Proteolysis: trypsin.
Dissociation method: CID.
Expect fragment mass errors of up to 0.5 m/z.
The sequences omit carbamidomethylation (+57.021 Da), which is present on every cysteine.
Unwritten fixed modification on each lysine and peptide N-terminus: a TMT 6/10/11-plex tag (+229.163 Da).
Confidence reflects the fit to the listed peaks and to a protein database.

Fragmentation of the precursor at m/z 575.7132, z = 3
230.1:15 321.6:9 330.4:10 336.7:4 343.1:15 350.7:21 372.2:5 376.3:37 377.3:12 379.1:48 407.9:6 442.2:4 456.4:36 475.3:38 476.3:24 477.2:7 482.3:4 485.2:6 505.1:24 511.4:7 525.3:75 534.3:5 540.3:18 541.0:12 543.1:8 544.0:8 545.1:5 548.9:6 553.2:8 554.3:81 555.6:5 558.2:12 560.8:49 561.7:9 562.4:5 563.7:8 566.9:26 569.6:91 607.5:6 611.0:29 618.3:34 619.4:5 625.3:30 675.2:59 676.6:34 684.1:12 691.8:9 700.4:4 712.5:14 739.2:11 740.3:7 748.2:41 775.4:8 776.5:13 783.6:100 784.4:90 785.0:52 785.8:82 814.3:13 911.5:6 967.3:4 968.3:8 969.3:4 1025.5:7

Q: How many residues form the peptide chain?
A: Residue count: 9.

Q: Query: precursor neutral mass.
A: It comes to 1724.118 Da, via (m/z − 1.00728) × 3.

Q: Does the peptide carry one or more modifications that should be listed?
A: No, there is none to report.

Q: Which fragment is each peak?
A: 569.6 p-18^3+, 554.3 b(6)^2+, 675.2 b(8)^2+, 376.3 y(1), 456.4 b(4)^2+, 618.3 y(3), 611.0 b(7)^2+, 505.1 y(2) or b(5)^2+, 350.7 b(2)^2+ or y(4)-17^2+, 343.1 b(1), 814.3 y(5), 377.3 y(1) isotope, 691.8 y(8)^2+, 1025.5 y(7), 911.5 b(4), 407.9 y(5)^2+, 619.4 y(3) isotope, 700.4 b(2)

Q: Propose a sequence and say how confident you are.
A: IKPNPVLEK (prob. 0.99)